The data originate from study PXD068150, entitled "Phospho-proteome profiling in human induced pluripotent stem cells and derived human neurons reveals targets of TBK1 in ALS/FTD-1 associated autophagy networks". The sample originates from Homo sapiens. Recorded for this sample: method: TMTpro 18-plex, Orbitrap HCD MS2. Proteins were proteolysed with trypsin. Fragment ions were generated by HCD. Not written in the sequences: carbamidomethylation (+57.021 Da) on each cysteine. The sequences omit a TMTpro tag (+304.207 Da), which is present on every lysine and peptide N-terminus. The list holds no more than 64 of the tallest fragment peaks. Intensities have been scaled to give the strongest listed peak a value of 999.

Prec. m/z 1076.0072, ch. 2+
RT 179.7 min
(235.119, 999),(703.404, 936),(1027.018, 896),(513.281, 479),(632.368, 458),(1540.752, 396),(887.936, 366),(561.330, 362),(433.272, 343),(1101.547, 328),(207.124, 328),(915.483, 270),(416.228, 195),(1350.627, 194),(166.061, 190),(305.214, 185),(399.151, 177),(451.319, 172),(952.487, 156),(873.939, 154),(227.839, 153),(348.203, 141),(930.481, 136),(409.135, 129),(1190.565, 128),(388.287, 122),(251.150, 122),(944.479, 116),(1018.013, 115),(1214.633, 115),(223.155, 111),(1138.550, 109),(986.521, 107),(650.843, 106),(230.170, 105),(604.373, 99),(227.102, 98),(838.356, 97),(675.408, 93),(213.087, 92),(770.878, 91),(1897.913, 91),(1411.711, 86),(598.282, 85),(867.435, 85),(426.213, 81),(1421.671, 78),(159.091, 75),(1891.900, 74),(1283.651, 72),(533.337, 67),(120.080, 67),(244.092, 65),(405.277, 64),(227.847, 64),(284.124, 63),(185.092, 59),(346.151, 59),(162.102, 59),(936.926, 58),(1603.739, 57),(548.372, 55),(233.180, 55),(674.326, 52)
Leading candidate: QQAAPDADLS(+79.97)QEPHLF 0.99
Calculated monoisotopic mass: 2150.0006 Da | Precursor error: -0.4 ppm | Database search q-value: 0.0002 | Protein: Fanconi anemia group A protein (FANCA, O15360) | Residues: 1440-1455 | Species: Homo sapiens | Measured neutral mass: 2150.000 Da | Order not fixed by the main ion series: P5-D6, S10-E12, L15-F16
Identified fragments:
(235.119, 999) [int PH],(703.404, 936) [b4],(1027.018, 896) [prec-H3PO4++],(513.281, 479) [y4],(632.368, 458) [b3],(1540.752, 396) [b12-H3PO4],(887.936, 366) [b14-H3PO4++],(561.330, 362) [b2],(433.272, 343) [b1],(1101.547, 328) [b8],(207.124, 328) [int PH-CO],(915.483, 270) [b6],(416.228, 195) [y3],(1350.627, 194) [y12-H3PO4],(166.061, 190) [none],(305.214, 185) [whole tag],(399.151, 177) [int PDAD],(451.319, 172) [none],(952.487, 156) [y8-H3PO4],(873.939, 154) [none],(227.839, 153) [none],(348.203, 141) [int PHL],(930.481, 136) [none],(409.135, 129) [none],(1190.565, 128) [none],(388.287, 122) [none],(251.150, 122) [int HL],(944.479, 116) [b15-H3PO4++],(1018.013, 115) [none],(1214.633, 115) [b9],(223.155, 111) [int HL-CO],(1138.550, 109) [y10-H3PO4],(986.521, 107) [b7],(650.843, 106) [none],(230.170, 105) [none],(604.373, 99) [a3],(227.102, 98) [int EP],(838.356, 97) [none],(675.408, 93) [a4],(213.087, 92) [int PD],(770.878, 91) [none],(1897.913, 91) [none],(1411.711, 86) [b11-H3PO4],(598.282, 85) [none],(867.435, 85) [none],(426.213, 81) [none],(1421.671, 78) [y13-H3PO4],(159.091, 75) [none],(1891.900, 74) [none],(1283.651, 72) [b10-H3PO4],(533.337, 67) [a2],(120.080, 67) [immonium F],(244.092, 65) [none],(405.277, 64) [a1],(227.847, 64) [none],(284.124, 63) [int APD],(185.092, 59) [int PD-CO],(346.151, 59) [none],(162.102, 59) [none],(936.926, 58) [b14++],(1603.739, 57) [none],(548.372, 55) [none],(233.180, 55) [none],(674.326, 52) [none]